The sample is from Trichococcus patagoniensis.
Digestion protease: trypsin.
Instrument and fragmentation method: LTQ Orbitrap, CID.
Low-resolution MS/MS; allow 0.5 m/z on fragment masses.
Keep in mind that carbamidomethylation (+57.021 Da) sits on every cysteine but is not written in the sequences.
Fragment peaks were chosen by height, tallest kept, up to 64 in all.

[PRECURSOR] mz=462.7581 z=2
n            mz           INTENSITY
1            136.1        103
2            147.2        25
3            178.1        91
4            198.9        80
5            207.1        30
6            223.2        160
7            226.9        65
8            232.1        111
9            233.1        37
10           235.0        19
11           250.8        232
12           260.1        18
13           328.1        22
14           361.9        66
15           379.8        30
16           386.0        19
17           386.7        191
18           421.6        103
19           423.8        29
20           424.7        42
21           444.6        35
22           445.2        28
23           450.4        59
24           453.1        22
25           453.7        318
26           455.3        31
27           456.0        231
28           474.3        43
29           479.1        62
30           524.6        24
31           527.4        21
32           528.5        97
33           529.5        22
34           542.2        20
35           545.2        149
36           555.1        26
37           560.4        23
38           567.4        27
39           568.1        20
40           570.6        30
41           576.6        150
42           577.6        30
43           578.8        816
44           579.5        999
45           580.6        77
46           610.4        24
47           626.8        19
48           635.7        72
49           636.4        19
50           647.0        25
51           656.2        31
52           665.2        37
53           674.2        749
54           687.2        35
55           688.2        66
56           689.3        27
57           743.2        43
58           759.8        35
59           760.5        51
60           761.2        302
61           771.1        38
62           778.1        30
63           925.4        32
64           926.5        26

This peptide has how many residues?
Residue count: 8.

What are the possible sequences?
YSEATLIK
Certainty: 99%

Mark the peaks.
- 223.2: a2
- 250.8: b2
- 260.1: y2
- 361.9: b3-H2O
- 453.7: parent-H2O²⁺
- 545.2: y5
- 656.2: y6-H2O
- 665.2: b6
- 674.2: y6
- 743.2: y7-H2O
- 761.2: y7
- 778.1: b7

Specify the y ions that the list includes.
y2, y5, y6 and y7.

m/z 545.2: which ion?
The ion y5 gives the peak at m/z 545.2; it corresponds to the last 5 residues (ATLIK), charge 1+.

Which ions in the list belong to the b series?
b2, b6 and b7.